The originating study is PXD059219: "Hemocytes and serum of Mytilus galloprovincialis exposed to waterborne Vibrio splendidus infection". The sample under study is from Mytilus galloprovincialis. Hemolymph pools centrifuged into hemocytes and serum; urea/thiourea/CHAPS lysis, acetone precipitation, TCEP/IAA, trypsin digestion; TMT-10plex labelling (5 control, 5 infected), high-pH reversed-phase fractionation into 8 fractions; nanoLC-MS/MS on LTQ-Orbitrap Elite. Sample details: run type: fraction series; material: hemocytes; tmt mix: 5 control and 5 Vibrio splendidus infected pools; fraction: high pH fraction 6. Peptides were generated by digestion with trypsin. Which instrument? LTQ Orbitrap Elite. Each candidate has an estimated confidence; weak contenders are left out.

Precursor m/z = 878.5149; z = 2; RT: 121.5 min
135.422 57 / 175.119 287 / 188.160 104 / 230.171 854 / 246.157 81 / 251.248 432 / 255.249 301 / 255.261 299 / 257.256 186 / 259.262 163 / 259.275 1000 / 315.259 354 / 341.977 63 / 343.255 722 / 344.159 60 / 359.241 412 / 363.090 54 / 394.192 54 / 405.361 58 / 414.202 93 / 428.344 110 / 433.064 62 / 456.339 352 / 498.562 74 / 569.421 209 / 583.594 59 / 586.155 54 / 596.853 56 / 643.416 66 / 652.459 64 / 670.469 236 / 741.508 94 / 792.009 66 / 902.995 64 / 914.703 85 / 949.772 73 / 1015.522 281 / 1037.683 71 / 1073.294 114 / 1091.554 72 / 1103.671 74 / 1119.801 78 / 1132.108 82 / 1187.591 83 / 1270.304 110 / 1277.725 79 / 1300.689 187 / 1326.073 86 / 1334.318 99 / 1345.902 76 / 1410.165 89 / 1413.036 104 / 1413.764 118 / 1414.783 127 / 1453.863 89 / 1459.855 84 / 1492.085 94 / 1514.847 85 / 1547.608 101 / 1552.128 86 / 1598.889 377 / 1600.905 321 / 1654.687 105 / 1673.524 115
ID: [+229.1629]-LILTAPTSQQDLAR (99%)
Modified residues: a TMT 6/10/11-plex tag on the N-terminus | Chemical formula: C74[13C]4H135N20[15N]O24 | Explained intensity: 43% | Bonds covered: 8 of 13 | Species: Mytilus galloprovincialis | Measured neutral mass: 1755.015 Da
Ion assignments:
ion	m/z
y1	175.119
y2	246.157
y3	359.241
y9	1015.522
y11	1187.591
y12	1300.689
y13	1413.764
b1	343.255
b2	456.339
b3	569.421
b4	670.469
b5	741.508
b4-H2O	652.459
a1	315.259
a2	428.344
int SQQ	344.159
int PTSQ	414.202
tag ion	230.171